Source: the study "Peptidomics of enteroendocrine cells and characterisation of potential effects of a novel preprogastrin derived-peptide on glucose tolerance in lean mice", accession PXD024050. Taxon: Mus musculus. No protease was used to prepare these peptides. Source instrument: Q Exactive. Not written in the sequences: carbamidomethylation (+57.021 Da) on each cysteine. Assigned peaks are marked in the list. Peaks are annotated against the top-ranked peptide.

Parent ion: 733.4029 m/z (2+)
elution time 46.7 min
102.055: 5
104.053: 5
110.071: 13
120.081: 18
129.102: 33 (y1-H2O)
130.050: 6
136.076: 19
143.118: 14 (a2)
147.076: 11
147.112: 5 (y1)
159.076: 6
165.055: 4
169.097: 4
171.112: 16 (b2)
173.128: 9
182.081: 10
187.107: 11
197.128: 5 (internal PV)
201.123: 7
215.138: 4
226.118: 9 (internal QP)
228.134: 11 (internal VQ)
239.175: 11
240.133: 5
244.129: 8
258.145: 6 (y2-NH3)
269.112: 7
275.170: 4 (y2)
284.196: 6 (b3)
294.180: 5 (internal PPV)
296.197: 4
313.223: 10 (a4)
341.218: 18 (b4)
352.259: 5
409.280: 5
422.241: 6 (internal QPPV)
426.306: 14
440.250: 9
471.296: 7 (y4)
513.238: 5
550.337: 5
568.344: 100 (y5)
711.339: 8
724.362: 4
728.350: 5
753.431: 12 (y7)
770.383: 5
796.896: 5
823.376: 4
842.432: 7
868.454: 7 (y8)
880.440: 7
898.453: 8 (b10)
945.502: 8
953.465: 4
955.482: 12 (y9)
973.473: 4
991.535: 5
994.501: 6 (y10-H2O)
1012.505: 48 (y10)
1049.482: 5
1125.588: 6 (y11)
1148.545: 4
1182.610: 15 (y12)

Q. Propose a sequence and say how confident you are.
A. GLLGLGSDGQPPVQK (very high, 99%)